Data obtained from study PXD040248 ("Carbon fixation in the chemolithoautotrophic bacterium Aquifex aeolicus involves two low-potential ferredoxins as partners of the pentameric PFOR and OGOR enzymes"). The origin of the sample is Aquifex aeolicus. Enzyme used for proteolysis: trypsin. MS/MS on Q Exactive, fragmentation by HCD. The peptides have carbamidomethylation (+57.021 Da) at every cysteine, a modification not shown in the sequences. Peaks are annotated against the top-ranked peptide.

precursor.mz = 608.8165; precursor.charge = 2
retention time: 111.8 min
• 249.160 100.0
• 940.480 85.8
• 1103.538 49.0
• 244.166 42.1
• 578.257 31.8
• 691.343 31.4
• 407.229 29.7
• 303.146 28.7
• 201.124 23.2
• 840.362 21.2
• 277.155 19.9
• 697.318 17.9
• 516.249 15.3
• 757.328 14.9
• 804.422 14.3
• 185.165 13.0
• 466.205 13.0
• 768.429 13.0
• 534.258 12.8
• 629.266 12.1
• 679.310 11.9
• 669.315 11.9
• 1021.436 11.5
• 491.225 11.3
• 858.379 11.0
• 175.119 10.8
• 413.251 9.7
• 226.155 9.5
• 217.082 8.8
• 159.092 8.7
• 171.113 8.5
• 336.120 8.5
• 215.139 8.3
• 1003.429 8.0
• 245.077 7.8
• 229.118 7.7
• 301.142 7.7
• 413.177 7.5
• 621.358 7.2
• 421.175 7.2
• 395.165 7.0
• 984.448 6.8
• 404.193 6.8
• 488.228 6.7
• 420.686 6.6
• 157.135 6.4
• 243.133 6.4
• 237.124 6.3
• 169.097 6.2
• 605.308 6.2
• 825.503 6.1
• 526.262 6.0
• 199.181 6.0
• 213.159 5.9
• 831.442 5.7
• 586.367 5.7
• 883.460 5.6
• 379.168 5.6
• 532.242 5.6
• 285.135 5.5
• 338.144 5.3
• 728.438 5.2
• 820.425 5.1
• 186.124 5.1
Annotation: y2 +PK 244.166, y3 +Y 407.229, y5 +TL 621.358, y6 +F 768.429, y7 +D 883.460, y8 +G 940.480, y9 +Y 1103.538, b2 +IY 277.155, b6 697.318, y2-H2O 226.155, b5-H2O 578.257, b6-H2O 679.310, a2 249.160, internal TL 215.139, internal YGD 336.120
Match: IYGDFTLYPK
Reliability: 0.99
Next best: -
Modifications: none; Monoisotopic mass: 1215.6176 Da; Precursor mass error: +0.7 ppm; Explained intensity: 48%; Order taken from the database: P9-K10